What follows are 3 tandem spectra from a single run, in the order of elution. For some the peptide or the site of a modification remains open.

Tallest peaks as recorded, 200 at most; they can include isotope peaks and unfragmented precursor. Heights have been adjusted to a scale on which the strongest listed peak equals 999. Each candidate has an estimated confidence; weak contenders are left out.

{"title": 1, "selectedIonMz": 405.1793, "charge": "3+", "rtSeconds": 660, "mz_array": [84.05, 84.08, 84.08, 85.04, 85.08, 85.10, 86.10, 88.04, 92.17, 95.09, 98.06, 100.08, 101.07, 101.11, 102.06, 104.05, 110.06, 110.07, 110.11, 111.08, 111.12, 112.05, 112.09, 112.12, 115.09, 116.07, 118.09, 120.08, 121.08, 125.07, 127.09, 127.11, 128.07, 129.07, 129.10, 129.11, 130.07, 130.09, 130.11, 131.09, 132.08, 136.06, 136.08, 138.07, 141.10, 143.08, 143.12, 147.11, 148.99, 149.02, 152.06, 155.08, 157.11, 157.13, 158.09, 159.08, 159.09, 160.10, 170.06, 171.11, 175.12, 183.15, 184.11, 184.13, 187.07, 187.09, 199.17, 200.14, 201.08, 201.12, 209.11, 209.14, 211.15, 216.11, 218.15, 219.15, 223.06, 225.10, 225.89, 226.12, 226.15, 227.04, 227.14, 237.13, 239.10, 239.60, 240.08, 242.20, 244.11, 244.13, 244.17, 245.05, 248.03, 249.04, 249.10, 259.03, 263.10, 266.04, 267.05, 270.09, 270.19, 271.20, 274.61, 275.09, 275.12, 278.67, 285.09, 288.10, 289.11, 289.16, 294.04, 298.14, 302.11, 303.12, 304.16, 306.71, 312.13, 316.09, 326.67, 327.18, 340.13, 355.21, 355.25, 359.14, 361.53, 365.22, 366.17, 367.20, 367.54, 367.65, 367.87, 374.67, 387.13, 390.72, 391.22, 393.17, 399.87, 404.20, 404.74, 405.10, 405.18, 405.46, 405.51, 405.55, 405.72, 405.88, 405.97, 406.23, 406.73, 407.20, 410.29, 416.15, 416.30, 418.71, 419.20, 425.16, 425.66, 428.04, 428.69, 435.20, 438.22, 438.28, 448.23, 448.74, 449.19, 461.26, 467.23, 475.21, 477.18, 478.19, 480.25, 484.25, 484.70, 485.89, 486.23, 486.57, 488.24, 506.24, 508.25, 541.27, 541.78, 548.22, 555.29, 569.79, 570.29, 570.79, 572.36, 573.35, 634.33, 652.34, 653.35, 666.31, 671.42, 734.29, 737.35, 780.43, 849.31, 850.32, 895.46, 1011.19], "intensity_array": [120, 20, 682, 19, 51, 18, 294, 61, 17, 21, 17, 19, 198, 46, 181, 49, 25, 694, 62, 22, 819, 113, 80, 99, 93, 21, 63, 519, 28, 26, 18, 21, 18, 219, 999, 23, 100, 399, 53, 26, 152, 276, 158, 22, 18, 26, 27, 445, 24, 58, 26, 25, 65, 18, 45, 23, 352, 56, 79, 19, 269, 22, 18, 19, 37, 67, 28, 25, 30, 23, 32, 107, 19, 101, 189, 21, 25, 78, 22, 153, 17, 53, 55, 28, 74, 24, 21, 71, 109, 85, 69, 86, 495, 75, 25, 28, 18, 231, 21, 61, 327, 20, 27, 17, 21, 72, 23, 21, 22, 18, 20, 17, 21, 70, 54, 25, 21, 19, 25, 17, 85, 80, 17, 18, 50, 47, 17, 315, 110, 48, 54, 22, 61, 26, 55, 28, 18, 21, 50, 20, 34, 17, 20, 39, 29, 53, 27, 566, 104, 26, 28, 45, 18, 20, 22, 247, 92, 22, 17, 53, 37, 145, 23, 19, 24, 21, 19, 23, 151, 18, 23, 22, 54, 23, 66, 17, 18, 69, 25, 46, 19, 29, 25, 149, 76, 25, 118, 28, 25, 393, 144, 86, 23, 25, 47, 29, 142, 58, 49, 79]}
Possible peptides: {"[Formyl]-SSHHAGEDFAK": "70%", "SS[Formyl]HHAGEDFAK": "10%", "S[Formyl]SHHAGEDFAK": "5%"}
The fragments leave the site open.
Assigned peaks under the best match: 84.05 immonium E-H2O | 84.08 immonium K-NH3 | 85.08 immonium K-NH3 isotope | 88.04 a1+ | 101.11 immonium K | 102.06 immonium E | 110.07 immonium H | 111.08 immonium H isotope | 120.08 immonium F | 121.08 immonium F isotope | 129.10 y1-H2O+ | 130.09 y1-NH3+ | 131.09 y1-NH3+ isotope | 147.11 y1+ | 200.14 y2-H2O+ | 201.12 y2-NH3+ | 218.15 y2+ | 219.15 y2+ isotope | 239.10 b4++ | 239.60 b4++ isotope | 274.61 b5++ | 303.12 b6++ | 312.13 a3+ | 340.13 b3+ | 365.22 y3+ | 367.65 b7++ | 405.18 p+++ | 416.15 b8-H2O++ | 425.16 b8++ | 425.66 b8++ isotope | 449.19 a4+ | 477.18 b4+ | 478.19 b4+ isotope | 480.25 y4+ | 506.24 y9++ | 548.22 b5+ | 666.31 y6+ | 734.29 b7+ | 737.35 y7+ | 849.31 b8+ | 850.32 b8+ isotope

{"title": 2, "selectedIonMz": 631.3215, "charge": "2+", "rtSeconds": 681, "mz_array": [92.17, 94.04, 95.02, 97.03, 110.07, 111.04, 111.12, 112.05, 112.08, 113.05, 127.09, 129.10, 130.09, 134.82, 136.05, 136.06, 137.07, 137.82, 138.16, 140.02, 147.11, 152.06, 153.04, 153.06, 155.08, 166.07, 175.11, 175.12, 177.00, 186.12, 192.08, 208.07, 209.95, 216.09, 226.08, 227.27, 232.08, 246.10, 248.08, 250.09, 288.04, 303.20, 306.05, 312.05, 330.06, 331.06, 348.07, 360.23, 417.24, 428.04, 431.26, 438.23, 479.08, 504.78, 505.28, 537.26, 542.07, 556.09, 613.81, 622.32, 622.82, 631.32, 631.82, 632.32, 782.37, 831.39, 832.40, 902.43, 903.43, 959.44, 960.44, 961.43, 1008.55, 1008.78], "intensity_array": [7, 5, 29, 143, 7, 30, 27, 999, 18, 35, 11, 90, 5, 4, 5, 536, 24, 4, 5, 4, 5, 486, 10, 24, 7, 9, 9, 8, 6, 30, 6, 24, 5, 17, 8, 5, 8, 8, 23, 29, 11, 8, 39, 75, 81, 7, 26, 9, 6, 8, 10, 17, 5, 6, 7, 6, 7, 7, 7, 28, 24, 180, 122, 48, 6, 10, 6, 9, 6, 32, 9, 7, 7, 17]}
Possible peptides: {"ERLSESEAGK[Formyl]K": "35%", "other": "65%"}
Assigned peaks: 129.10 y1-H2O+ | 130.09 y1-NH3+ | 147.11 y1+ | 303.20 y2+ | 360.23 y3+ | 431.26 y4+ | 622.32 p-H2O++ | 622.82 p-H2O++ isotope | 631.32 p++ | 631.82 p++ isotope | 632.32 p++ 2nd isotope | 831.39 b7+ | 832.40 b7+ isotope | 902.43 b8+ | 903.43 b8+ isotope | 959.44 b9+ | 960.44 b9+ isotope

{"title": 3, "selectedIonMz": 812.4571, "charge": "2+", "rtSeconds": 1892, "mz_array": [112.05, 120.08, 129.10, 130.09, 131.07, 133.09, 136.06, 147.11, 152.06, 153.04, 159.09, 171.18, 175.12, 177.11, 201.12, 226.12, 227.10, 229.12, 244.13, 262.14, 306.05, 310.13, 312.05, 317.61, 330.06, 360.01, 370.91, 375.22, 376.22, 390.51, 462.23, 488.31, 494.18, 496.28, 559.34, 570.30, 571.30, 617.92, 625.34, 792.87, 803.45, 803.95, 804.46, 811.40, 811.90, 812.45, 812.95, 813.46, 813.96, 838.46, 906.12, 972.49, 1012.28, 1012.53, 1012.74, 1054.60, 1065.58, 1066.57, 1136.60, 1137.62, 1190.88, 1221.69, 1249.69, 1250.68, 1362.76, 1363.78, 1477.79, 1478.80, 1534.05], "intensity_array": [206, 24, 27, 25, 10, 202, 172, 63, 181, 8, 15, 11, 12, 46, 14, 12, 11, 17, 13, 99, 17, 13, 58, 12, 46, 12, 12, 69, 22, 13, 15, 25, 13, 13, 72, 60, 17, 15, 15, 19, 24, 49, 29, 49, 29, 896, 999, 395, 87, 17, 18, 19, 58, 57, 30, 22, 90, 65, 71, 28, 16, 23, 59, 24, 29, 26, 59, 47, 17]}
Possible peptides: {"[Formyl]-LSNARPGLIDALLDK": "75%", "other": "25%"}
Assigned peaks: 129.10 y1-H2O+ | 130.09 y1-NH3+ | 147.11 y1+ | 201.12 a2+ | 229.12 b2+ | 244.13 y2-H2O+ | 262.14 y2+ | 375.22 y3+ | 376.22 y3+ isotope | 488.31 y4+ | 559.34 y5+ | 570.30 b5+ | 571.30 b5+ isotope | 625.34 b12++ | 803.45 p-H2O++ | 803.95 p-NH3++ | 804.46 p-NH3++ isotope | 812.45 p++ | 812.95 p++ isotope | 813.46 p++ 2nd isotope | 813.96 p++ 3rd isotope | 1054.60 y10+ | 1065.58 b10+ | 1136.60 b11+ | 1221.69 a12+ | 1249.69 b12+ | 1362.76 b13+ | 1477.79 b14+ | 1478.80 b14+ isotope

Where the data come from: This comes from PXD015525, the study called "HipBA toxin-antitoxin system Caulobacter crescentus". The sample was prepared from Caulobacter vibrioides NA1000. Sample conditions: strain: NA1000; material: cells; genotype: wild type; time: exponential phase; medium: PYE; extract: SCX fraction, IMAC phosphopeptide enrichment. Protease: trypsin. The instrument in this experiment was Q Exactive; ions were fragmented by HCD.